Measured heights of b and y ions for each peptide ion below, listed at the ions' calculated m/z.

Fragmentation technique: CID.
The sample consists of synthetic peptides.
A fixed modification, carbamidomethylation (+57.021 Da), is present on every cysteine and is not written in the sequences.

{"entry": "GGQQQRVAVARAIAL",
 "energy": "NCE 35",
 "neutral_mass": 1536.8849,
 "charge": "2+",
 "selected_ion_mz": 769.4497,
 "peaks": [[371.167, 10, "b4"], [413.220, 20, "b8^2"], [462.754, 20, "b9^2"], [498.273, 20, "b10^2"], [499.226, 10, "b5"], [520.340, 10, "y10^2"], [543.361, 40, "y5"], [576.323, 110, "b11^2"], [584.370, 20, "y11^2"], [611.842, 50, "b12^2"], [614.398, 60, "y6"], [648.399, 20, "y12^2"], [655.327, 70, "b6"], [668.384, 90, "b13^2"], [703.902, 170, "b14^2"], [713.467, 999, "y7"], [740.939, 10, "y14^2"], [754.395, 30, "b7"], [784.504, 100, "y8"], [825.433, 50, "b8"], [883.572, 100, "y9"], [924.501, 80, "b9"], [995.538, 50, "b10"], [1151.639, 20, "b11"]]}

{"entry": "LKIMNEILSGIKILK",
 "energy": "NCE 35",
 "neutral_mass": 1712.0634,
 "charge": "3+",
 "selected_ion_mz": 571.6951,
 "peaks": [[187.144, 280, "y3^2"], [242.186, 260, "b2"], [260.197, 200, "y2"], [300.681, 20, "b5^2"], [336.244, 20, "y6^2"], [355.270, 110, "b3"], [365.202, 140, "b6^2"], [373.281, 310, "y3"], [379.760, 30, "y7^2"], [421.744, 140, "b7^2"], [478.286, 20, "b8^2"], [486.311, 240, "b4"], [492.844, 40, "y9^2"], [501.376, 40, "y4"], [521.802, 50, "b9^2"], [550.313, 180, "b10^2"], [557.366, 120, "y10^2"], [600.354, 100, "b5"], [606.855, 40, "b11^2"], [614.460, 150, "y5"], [670.902, 250, "b12^2"], [671.481, 120, "y6"], [679.907, 390, "y12^2"], [727.444, 819, "b13^2"], [729.396, 609, "b6"], [736.449, 999, "y13^2"], [758.513, 30, "y7"], [783.986, 529, "b14^2"], [800.497, 210, "y14^2"], [842.480, 220, "b7"], [871.598, 50, "y8"], [1099.618, 110, "b10"], [1212.702, 20, "b11"], [1227.767, 20, "y11"]]}

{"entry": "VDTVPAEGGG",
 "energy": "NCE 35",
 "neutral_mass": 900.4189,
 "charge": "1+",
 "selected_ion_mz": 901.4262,
 "peaks": [[316.150, 80, "b3"], [390.162, 30, "y5"], [487.215, 769, "y6"], [512.271, 30, "b5"], [583.309, 130, "b6"], [586.283, 30, "y7"], [687.331, 40, "y8"], [712.351, 230, "b7"], [769.373, 310, "b8"], [826.394, 999, "b9"]]}

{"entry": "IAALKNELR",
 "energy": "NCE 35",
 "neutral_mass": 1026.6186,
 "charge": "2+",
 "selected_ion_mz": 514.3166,
 "peaks": [[175.119, 60, "y1"], [185.128, 60, "b2"], [249.176, 20, "b5^2"], [256.166, 10, "b3"], [288.203, 200, "y2"], [369.250, 10, "b4"], [370.719, 10, "b7^2"], [417.246, 170, "y3"], [422.256, 999, "y7^2"], [427.261, 350, "b8^2"], [457.775, 120, "y8^2"], [497.345, 230, "b5"], [531.289, 40, "y4"], [611.388, 100, "b6"], [659.383, 30, "y5"], [740.430, 90, "b7"], [843.505, 250, "y7"], [853.514, 60, "b8"], [914.542, 20, "y8"]]}

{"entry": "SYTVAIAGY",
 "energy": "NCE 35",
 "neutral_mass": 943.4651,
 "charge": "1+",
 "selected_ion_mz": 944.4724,
 "peaks": [[310.140, 15, "y3"], [423.224, 77, "y4"], [451.219, 31, "b4"], [494.261, 169, "y5"], [522.256, 230, "b5"], [593.329, 277, "y6"], [635.340, 615, "b6"], [694.377, 108, "y7"], [706.377, 999, "b7"], [763.398, 922, "b8"]]}

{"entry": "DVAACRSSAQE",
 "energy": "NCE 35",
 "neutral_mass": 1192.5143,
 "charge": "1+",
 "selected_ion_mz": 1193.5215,
 "peaks": [[673.309, 40, "b6"], [677.321, 20, "y6"], [760.341, 30, "b7"], [837.352, 30, "y7"], [908.389, 50, "y8"], [918.410, 50, "b9"], [979.426, 40, "y9"], [1046.468, 160, "b10"], [1078.495, 999, "y10"]]}

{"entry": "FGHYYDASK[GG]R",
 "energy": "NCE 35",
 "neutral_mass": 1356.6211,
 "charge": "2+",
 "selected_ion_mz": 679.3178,
 "peaks": [[342.156, 180, "b3"], [417.257, 30, "y2"], [504.289, 60, "y3"], [505.219, 150, "b4"], [508.743, 10, "y7^2"], [575.326, 250, "y4"], [577.273, 999, "y8^2"], [605.784, 130, "y9^2"], [668.283, 70, "b5"], [690.353, 180, "y5"], [783.310, 110, "b6"], [853.416, 509, "y6"], [854.347, 170, "b7"], [941.379, 20, "b8"], [1016.480, 340, "y7"], [1183.517, 20, "b9"]]}

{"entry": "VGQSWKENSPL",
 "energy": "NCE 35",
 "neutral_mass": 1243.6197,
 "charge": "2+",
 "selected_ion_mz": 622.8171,
 "peaks": [[229.155, 729, "y2"], [285.156, 50, "b3"], [316.187, 130, "y3"], [343.685, 30, "b6^2"], [372.188, 50, "b4"], [430.230, 10, "y4"], [480.743, 10, "y8^2"], [508.743, 40, "b9^2"], [544.772, 40, "y9^2"], [557.270, 140, "b10^2"], [558.267, 130, "b5"], [559.272, 270, "y5"], [573.283, 70, "y10^2"], [686.362, 60, "b6"], [687.367, 180, "y6"], [815.405, 60, "b7"], [873.446, 170, "y7"], [929.448, 180, "b8"], [960.479, 120, "y8"], [1016.480, 999, "b9"]]}

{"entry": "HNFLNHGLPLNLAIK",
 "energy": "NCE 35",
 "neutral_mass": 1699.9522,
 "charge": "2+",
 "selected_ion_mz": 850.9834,
 "peaks": [[252.109, 60, "b2"], [260.197, 20, "y2"], [331.234, 60, "y3"], [399.178, 80, "b3"], [410.696, 20, "b7^2"], [441.295, 30, "y8^2"], [444.318, 50, "y4"], [467.238, 30, "b8^2"], [469.805, 30, "y9^2"], [512.262, 100, "b4"], [538.335, 30, "y10^2"], [558.361, 80, "y5"], [572.307, 20, "b10^2"], [595.356, 30, "y11^2"], [626.305, 140, "b5"], [629.328, 160, "b11^2"], [651.898, 20, "y12^2"], [671.445, 50, "y6"], [685.870, 230, "b12^2"], [721.389, 999, "b13^2"], [725.432, 120, "y13^2"], [763.363, 210, "b6"], [768.498, 589, "y7"], [777.931, 320, "b14^2"], [782.454, 370, "y14^2"], [820.385, 120, "b7"], [881.582, 110, "y8"], [933.469, 629, "b8"], [938.603, 280, "y9"], [1030.522, 10, "b9"], [1075.662, 240, "y10"], [1143.606, 70, "b10"], [1189.705, 180, "y11"], [1257.649, 50, "b11"], [1302.789, 130, "y12"], [1370.733, 90, "b12"], [1441.770, 80, "b13"], [1449.858, 140, "y13"], [1554.854, 60, "b14"]]}

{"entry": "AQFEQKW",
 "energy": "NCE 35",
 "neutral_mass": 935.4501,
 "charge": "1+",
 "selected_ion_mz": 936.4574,
 "peaks": [[333.192, 30, "y2"], [461.251, 100, "y3"], [476.214, 90, "b4"], [604.273, 370, "b5"], [732.367, 999, "b6"], [737.362, 20, "y5"]]}

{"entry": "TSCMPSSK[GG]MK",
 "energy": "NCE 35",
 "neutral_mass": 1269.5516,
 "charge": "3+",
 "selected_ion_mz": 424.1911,
 "peaks": [[147.113, 70, "y1"], [189.087, 310, "b2"], [260.649, 40, "y3^2"], [278.153, 250, "y2"], [304.165, 140, "y4^2"], [347.681, 20, "y5^2"], [349.118, 100, "b3"], [396.208, 450, "y6^2"], [461.728, 300, "y7^2"], [480.158, 270, "b4"], [497.210, 100, "b8^2"], [520.291, 200, "y3"], [541.743, 999, "y8^2"], [562.730, 100, "b9^2"], [577.211, 140, "b5"], [585.259, 200, "y9^2"], [607.323, 450, "y4"], [664.243, 30, "b6"], [694.355, 100, "y5"], [751.275, 10, "b7"], [791.408, 210, "y6"]]}